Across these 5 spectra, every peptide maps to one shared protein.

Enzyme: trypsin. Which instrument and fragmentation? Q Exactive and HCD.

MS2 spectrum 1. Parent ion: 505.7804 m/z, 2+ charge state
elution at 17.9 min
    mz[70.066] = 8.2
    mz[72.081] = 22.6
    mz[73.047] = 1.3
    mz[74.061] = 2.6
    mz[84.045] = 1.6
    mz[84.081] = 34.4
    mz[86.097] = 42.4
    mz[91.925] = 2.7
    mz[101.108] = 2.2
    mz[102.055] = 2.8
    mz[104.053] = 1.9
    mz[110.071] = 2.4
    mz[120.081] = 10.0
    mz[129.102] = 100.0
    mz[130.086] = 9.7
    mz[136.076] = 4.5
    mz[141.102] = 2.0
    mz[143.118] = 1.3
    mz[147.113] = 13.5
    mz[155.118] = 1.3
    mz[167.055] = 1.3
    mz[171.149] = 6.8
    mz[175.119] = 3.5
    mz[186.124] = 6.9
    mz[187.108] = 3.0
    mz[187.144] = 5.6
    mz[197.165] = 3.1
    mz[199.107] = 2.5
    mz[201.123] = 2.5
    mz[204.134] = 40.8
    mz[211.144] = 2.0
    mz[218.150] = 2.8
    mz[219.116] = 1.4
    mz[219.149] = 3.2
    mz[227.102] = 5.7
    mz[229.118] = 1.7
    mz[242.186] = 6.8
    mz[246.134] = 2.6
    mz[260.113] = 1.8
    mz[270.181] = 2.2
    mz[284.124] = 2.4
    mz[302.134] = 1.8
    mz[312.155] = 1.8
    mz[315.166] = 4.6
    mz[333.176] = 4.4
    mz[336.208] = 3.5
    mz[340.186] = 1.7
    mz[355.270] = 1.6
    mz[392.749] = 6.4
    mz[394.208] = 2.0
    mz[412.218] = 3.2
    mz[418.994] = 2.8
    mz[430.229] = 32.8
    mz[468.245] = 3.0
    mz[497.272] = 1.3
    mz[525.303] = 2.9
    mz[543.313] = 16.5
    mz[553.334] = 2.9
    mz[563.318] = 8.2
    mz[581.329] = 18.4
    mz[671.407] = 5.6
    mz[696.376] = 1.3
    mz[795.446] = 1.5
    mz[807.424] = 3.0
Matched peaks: 129.102 = y1-H2O, 86.097 = L/I immonium, 204.134 = y2, 84.081 = K-NH3 immonium, 430.229 = y4, 581.329 = b5, 543.313 = y5, 147.113 = y1, 130.086 = y1-NH3, 563.318 = b5-H2O, 70.066 = P immonium, 186.124 = y2-H2O, 242.186 = internal-IK, 392.749 = y7(2+), 227.102 = internal-PE, 671.407 = y6, 315.166 = y3-H2O, 333.176 = y3, 336.208 = y6(2+), 412.218 = y4-H2O, 468.245 = b4, 187.108 = y2-NH3, 807.424 = b7, 525.303 = y5-H2O, 553.334 = a5, 102.055 = E immonium, 199.107 = internal-PE-CO, 201.123 = internal-DI-CO, 284.124 = internal-PEG, 101.108 = K immonium, 211.144 = internal-LP, 312.155 = a3, 229.118 = internal-DI, 340.186 = internal-LPE, 355.270 = internal-IKL, 84.045 = a1
Suggested sequence: [Gln->pyro-Glu]-QDIKLPEGK
Chance of being right: 0.99

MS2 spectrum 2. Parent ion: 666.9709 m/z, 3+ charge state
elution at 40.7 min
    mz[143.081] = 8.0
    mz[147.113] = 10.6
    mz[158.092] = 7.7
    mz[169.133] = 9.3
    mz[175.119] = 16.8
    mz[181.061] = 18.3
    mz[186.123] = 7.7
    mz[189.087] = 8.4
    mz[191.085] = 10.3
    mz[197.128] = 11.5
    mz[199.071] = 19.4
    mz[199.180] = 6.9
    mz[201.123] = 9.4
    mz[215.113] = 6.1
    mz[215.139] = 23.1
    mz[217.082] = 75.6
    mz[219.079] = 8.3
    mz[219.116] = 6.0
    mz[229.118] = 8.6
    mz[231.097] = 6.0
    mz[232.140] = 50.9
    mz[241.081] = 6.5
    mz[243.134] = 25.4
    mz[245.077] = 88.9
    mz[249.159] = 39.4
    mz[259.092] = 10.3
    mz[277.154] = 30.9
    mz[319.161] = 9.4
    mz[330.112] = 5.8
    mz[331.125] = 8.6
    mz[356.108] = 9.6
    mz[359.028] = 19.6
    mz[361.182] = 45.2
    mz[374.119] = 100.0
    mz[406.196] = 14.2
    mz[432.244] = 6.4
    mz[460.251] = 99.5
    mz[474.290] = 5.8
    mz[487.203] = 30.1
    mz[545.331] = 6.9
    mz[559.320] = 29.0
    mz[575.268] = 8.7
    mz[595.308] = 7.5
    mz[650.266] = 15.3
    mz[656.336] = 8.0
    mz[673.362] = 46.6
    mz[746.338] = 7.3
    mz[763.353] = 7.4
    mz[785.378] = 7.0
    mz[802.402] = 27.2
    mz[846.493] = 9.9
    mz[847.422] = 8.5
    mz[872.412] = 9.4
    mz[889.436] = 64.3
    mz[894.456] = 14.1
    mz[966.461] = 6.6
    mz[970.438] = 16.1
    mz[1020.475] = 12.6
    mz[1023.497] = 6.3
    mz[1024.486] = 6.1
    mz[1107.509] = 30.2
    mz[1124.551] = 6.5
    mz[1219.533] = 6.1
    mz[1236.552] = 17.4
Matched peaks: 374.119 = b3, 460.251 = y4, 245.077 = b2, 217.082 = a2, 889.436 = y8, 232.140 = y2, 673.362 = y6, 361.182 = y3, 249.159 = internal-IY-CO, 277.154 = internal-IY, 1107.509 = y10, 487.203 = b4, 559.320 = y5, 802.402 = y7, 243.134 = internal-EI, 215.139 = internal-EI-CO, 1236.552 = y11, 175.119 = y1, 650.266 = b5, 406.196 = internal-EIY, 1020.475 = y9, 191.085 = internal-SM-CO, 259.092 = internal-EE, 356.108 = b3-H2O, 872.412 = y8-NH3, 201.123 = internal-VE-CO, 331.125 = internal-SEN, 229.118 = internal-VE, 219.079 = internal-SM, 656.336 = y6-NH3, 158.092 = y1-NH3, 763.353 = b6, 785.378 = y7-NH3, 241.081 = internal-EE-H2O, 215.113 = y2-NH3, 1219.533 = y11-NH3, 231.097 = internal-EE-CO
Suggested sequence: DEEIYLESMSENVVEGR
Chance of being right: 0.99

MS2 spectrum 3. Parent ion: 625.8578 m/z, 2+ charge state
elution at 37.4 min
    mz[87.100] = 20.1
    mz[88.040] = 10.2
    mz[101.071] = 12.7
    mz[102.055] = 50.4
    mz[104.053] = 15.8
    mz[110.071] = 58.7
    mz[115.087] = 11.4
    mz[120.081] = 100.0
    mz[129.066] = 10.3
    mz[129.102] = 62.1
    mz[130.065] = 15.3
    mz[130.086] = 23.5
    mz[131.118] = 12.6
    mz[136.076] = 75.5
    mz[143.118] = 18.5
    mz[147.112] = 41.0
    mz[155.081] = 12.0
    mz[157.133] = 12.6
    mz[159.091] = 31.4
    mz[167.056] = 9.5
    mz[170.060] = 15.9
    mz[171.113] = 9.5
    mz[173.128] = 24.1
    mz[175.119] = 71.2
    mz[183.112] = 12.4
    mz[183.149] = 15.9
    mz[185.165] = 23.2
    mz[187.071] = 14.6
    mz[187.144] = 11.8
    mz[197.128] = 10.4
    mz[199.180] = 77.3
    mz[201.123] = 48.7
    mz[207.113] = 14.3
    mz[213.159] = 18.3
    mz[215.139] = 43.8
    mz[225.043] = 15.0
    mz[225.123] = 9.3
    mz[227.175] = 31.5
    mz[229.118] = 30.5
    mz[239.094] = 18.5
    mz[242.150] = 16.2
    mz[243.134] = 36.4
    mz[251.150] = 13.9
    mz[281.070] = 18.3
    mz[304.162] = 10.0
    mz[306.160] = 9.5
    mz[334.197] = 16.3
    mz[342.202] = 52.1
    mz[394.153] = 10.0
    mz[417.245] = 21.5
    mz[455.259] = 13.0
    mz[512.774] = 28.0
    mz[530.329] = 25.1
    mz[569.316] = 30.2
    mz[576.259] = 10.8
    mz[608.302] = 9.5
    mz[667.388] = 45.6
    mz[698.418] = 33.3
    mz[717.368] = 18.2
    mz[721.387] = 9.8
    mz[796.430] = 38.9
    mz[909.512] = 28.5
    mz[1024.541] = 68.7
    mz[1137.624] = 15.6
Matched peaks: 199.180 = a2, 175.119 = y1, 1024.541 = y8, 110.071 = H immonium, 342.202 = b3, 102.055 = E immonium, 667.388 = y5, 796.430 = y6, 227.175 = b2, 569.316 = y9(2+), 909.512 = y7, 512.774 = y8(2+), 530.329 = y4, 417.245 = y3, 334.197 = y5(2+), 1137.624 = y9, 455.259 = y7(2+), 88.040 = D immonium, 304.162 = y2, 721.387 = b6
Suggested sequence: ILDIEHLLER
Chance of being right: 0.99

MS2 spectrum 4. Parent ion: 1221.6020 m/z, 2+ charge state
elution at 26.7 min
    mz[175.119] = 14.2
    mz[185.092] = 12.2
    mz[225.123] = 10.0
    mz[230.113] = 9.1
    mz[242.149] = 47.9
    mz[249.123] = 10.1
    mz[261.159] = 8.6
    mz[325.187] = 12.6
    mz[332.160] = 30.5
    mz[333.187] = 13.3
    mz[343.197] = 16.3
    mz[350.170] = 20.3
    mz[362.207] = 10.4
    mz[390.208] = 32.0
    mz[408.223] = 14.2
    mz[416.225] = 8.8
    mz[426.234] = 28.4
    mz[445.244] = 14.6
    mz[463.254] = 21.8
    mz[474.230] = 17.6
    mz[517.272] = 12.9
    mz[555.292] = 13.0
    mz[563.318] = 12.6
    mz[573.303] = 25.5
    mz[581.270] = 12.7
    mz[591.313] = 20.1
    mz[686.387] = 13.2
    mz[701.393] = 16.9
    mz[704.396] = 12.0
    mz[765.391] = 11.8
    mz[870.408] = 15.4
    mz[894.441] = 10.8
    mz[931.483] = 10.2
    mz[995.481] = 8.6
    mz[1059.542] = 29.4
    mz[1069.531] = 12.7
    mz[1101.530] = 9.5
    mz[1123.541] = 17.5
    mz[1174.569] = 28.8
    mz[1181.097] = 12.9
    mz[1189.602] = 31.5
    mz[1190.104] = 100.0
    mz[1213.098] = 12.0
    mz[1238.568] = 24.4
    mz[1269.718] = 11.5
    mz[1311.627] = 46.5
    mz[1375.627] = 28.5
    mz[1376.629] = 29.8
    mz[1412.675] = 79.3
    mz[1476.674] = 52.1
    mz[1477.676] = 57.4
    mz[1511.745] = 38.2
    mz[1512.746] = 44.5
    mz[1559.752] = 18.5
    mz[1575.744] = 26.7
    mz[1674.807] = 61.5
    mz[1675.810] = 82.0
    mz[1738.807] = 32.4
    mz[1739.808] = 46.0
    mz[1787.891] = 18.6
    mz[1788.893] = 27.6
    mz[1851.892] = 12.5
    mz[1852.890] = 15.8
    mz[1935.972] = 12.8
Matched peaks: 1675.810 = y15-CH4SO+i, 1412.675 = y13-CH4SO, 1674.807 = y15-CH4SO, 1477.676 = y13+i, 1476.674 = y13, 242.149 = b2, 1311.627 = y12-CH4SO, 1739.808 = y15+i, 1512.746 = y14-CH4SO+i, 1511.745 = y14-CH4SO, 1738.807 = y15, 1189.602 = p-CH4SO(2+), 332.160 = internal-TTF-H2O, 1376.629 = y12+i, 1059.542 = y10-CH4SO, 1174.569 = y11-CH4SO, 1375.627 = y12, 426.234 = b4-H2O, 1788.893 = y16-CH4SO+i, 1575.744 = y14, 573.303 = b5-H2O, 1238.568 = y11, 463.254 = internal-TTFI, 350.170 = internal-TTF, 591.313 = b5, 1787.891 = y16-CH4SO, 1123.541 = y10, 701.393 = y7-CH4SO, 343.197 = b3, 1852.890 = y16+i, 175.119 = y1, 333.187 = y3, 686.387 = b6-H2O, 517.272 = y5-CH4SO, 581.270 = y5, 325.187 = b3-H2O, 563.318 = a5, 1851.892 = y16, 1213.098 = p-NH3(2+), 704.396 = b6, 765.391 = y7, 894.441 = y8, 362.207 = internal-TFI, 931.483 = y9-CH4SO, 225.123 = b2-NH3, 416.225 = y4-CH4SO, 995.481 = y9
Suggested sequence: LQTTFIYVTHDQTEALTM[Oxidation]GTR
Chance of being right: 0.99

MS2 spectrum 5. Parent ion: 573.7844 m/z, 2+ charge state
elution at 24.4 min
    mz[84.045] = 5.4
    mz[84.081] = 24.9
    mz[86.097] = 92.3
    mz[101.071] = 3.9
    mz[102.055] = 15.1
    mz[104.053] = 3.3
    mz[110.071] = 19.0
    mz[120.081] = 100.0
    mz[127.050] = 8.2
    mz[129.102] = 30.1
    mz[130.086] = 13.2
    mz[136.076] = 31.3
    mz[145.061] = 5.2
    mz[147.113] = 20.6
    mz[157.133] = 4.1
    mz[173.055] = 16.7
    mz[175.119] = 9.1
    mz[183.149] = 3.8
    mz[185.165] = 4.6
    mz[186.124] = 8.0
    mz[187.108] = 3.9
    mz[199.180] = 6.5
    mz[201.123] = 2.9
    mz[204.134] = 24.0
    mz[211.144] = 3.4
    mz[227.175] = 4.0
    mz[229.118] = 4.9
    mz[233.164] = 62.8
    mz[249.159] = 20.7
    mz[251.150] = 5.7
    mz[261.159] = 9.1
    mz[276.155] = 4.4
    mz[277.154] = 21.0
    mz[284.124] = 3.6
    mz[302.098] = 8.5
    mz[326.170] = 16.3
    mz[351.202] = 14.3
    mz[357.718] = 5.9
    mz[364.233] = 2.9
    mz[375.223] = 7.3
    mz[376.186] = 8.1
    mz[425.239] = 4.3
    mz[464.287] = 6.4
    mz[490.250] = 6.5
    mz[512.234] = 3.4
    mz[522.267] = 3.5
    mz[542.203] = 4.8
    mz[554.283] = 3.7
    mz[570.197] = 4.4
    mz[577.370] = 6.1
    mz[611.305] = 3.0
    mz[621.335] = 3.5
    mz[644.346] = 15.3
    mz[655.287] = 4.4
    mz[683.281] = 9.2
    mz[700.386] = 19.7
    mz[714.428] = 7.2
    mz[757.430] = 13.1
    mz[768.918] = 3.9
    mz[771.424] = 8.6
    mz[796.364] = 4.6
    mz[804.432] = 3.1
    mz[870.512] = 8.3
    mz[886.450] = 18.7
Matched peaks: 120.081 = F immonium, 86.097 = L/I immonium, 233.164 = internal-LF-CO, 129.102 = y1-H2O, 84.081 = K-NH3 immonium, 204.134 = y2, 147.113 = y1, 110.071 = H immonium, 173.055 = b2, 102.055 = E immonium, 351.202 = y3, 130.086 = y1-NH3, 683.281 = b6, 261.159 = internal-LF, 302.098 = b3, 186.124 = y2-H2O, 714.428 = y6, 199.180 = internal-LL-CO, 464.287 = y4, 577.370 = y5, 357.718 = y6(2+), 251.150 = internal-HL, 84.045 = E-H2O immonium, 145.061 = a2, 542.203 = a5, 796.364 = b7, 570.197 = b5, 655.287 = a6, 227.175 = internal-LL, 187.108 = y2-NH3, 104.053 = M immonium, 364.233 = internal-HLL
Suggested sequence: GDEMHLLFGK
Chance of being right: 0.99

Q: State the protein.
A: ABC transporter related protein (Cthe_1862, A3DGK4, Acetivibrio thermocellus).

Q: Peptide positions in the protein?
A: ILDIEHLLER (121-130), LQTTFIYVTHDQTEALTMGTR (184-204), GDEMHLLFGK (251-260), QDIKLPEGK (261-269), DEEIYLESMSENVVEGR (294-310).

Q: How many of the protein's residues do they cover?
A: Residue count: 67 covered of 370 total (18%).